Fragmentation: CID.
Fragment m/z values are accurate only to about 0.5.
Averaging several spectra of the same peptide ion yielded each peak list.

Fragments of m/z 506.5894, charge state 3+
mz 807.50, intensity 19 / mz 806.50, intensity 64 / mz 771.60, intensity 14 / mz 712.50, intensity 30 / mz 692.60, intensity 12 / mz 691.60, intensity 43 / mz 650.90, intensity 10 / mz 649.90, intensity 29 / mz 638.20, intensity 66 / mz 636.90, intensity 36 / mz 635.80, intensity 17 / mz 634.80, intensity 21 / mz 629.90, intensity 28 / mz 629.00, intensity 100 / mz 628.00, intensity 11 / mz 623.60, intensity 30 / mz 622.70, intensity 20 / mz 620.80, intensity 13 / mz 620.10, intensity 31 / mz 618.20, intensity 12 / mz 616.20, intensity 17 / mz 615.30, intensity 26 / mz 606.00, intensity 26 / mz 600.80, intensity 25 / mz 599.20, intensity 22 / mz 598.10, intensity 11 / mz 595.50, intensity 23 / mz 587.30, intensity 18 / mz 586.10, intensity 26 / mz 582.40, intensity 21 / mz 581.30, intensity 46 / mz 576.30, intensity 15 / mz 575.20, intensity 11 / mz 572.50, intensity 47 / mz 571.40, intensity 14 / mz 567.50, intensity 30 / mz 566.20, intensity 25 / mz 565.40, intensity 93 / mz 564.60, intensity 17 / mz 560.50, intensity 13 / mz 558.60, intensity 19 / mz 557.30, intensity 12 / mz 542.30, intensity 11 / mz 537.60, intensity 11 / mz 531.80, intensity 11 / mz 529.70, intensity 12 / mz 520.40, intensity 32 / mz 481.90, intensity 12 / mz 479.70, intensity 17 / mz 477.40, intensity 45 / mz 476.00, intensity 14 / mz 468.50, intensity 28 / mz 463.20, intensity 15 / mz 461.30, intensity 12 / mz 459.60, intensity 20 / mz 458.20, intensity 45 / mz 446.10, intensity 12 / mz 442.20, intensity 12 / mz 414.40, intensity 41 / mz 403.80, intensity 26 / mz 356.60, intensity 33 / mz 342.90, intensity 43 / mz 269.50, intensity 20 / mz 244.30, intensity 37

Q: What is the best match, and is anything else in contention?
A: NRFFFDGNYLPK 99%

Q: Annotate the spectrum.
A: 244.30 [y2]; 520.40 [y4]; 691.60 [y6]; 806.50 [y7]; 403.80 [y7²⁺]; 477.40 [y8²⁺]; 565.40 [b4]; 712.50 [b5]; 414.40 [b6²⁺]; 581.30 [b9²⁺]; 638.20 [b10²⁺]; 692.60 [y6 iso1]; 807.50 [y7 iso1]

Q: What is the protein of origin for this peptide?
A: Putative inorganic pyrophosphatase C3A12.02 (SPAC3A12.02, P87118), residues 208 to 219.

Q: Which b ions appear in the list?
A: b4, b5, b6, b9 and b10.

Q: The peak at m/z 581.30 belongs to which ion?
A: You are looking at b9²⁺ at m/z 581.30, which corresponds to the first 9 residues (NRFFFDGNY), charge 2+.